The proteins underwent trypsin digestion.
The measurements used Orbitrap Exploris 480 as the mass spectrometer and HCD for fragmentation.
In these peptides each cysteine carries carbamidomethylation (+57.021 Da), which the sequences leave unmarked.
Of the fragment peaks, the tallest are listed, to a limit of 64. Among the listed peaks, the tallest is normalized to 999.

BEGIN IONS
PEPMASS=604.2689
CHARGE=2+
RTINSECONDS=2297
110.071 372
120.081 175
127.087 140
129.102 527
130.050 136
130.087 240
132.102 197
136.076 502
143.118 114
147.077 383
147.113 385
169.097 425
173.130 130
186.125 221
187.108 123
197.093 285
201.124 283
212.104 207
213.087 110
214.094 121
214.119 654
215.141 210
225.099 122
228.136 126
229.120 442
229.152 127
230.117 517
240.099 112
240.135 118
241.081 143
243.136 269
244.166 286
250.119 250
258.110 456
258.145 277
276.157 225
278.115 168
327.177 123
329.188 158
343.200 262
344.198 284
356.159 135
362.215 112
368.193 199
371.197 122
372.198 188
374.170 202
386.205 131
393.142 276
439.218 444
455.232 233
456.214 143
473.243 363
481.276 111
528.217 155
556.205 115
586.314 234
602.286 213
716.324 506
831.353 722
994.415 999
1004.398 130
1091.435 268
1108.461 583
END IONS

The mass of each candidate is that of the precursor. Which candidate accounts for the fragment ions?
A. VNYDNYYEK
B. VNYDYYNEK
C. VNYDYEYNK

(A)
Matched b and y ions by option: 9 for A, 7 for B and 6 for C.

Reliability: firm
Fragment assignments: 129.102: y1-H2O, 130.087: y1-NH3, 136.076: immonium Y, 147.113: y1, 186.125: a2, 197.093: b2-NH3, 214.119: b2, 258.145: y2-H2O, 276.157: y2, 393.142: int. NYD, 439.218: y3, 556.205: int. YDNY, 602.286: y4, 716.324: y5, 831.353: y6, 994.415: y7, 1091.435: y8-NH3, 1108.461: y8